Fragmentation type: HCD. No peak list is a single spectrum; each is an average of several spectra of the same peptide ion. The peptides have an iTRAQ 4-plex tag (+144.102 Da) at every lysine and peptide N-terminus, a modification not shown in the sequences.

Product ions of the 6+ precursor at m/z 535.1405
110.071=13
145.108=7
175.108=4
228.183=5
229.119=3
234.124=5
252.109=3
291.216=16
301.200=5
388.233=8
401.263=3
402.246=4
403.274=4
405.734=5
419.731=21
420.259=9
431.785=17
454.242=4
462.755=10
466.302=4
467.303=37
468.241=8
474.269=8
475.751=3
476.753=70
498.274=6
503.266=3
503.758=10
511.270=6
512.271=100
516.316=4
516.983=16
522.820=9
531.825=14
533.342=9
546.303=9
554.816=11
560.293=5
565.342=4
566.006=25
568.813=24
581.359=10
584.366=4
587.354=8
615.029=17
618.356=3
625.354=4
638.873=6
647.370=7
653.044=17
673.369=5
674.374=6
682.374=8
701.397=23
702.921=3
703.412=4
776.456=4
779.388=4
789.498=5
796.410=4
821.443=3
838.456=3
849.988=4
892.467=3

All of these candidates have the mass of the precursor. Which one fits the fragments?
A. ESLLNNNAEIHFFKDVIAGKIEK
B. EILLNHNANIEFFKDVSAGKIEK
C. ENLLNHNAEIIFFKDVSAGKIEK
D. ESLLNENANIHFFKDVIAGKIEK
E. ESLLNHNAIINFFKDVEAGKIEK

It is E, ESLLNHNAIINFFKDVEAGKIEK. b and y ions matched in the spectrum: 9 for A, 7 for B, 6 for C, 9 for D and 23 for E.

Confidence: 99%
Marked peaks: 110.071 (immonium H) | 145.108 (cleaved tag) | 229.119 (internal VE) | 252.109 (internal NH) | 291.216 (y1) | 388.233 (internal KD) | 401.263 (internal AGK) | 402.246 (y2-H2O) | 403.274 (y4²⁺) | 419.731 (b6²⁺) | 420.259 (y2) | 431.785 (y5²⁺) | 467.303 (y6²⁺) | 468.241 (b7-NH3²⁺) | 474.269 (b3) | 476.753 (b7²⁺) | 503.266 (b8-H2O²⁺) | 503.758 (b8-NH3²⁺) | 512.271 (b8²⁺) | 516.316 (y3-NH3) | 516.983 (y10³⁺) | 522.820 (y7-H2O²⁺) | 531.825 (y7²⁺) | 533.342 (y3) | 566.006 (y11³⁺) | 568.813 (b9²⁺) | 581.359 (y8²⁺) | 587.354 (b4) | 615.029 (y12³⁺) | 625.354 (b10²⁺) | 638.873 (y9²⁺) | 653.044 (y13³⁺) | 673.369 (b11-H2O²⁺) | 682.374 (b11²⁺) | 701.397 (b5) | 838.456 (b6)